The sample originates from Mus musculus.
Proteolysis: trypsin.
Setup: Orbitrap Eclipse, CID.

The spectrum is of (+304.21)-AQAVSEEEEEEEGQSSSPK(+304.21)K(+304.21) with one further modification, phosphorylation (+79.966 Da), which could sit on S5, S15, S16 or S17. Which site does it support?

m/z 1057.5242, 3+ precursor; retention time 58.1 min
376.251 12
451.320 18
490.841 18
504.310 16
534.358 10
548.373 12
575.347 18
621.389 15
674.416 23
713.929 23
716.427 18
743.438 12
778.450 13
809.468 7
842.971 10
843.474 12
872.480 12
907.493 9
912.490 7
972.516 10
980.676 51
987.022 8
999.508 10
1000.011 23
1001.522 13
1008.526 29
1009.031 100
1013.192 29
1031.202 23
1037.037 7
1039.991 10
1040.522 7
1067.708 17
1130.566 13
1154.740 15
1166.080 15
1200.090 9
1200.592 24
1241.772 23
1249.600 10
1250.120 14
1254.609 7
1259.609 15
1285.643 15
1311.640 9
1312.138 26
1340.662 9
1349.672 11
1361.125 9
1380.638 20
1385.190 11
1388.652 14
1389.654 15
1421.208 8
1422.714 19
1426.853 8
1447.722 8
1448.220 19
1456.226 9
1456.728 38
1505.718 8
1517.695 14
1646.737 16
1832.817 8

Modification at S5 explains y6++ at 621.389, y8++ at 713.929 and y6 at 1241.772; modification at S15 does not. Supporting ion data: y8++ at 713.929, y5 at 1154.740 and y6 at 1241.772. Fit: S5, not S16. Compatible with y8++ at 713.929, y4 at 1067.708 and y6 at 1241.772: S5. Not compatible: S17. (+304.21)-AQAVS(+79.97)EEEEEEEGQSSSPK(+304.21)K(+304.21), modified at S5.

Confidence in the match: almost certain, 99%
Fragment matches: 376.251 b1, 451.320 y1, 490.841 y3++, 504.310 b2, 534.358 y4++, 575.347 b3, 621.389 y6++, 674.416 b4, 713.929 y8++, 743.438 b5-H3PO4, 778.450 y9++, 842.971 y10++, 843.474 y10++ 13C, 872.480 b6-H3PO4, 907.493 y11++, 980.676 y3, 1001.522 b7-H3PO4, 1067.708 y4, 1130.566 b8-H3PO4, 1154.740 y5, 1200.090 y16-H3PO4++, 1200.592 y16-H3PO4++ 13C, 1241.772 y6, 1259.609 b9-H3PO4, 1311.640 b19-H3PO4++, 1312.138 b19-H3PO4++ 13C, 1388.652 b10-H3PO4, 1389.654 y19-NH3++, 1426.853 y8, 1517.695 b11-H3PO4, 1646.737 b12-H3PO4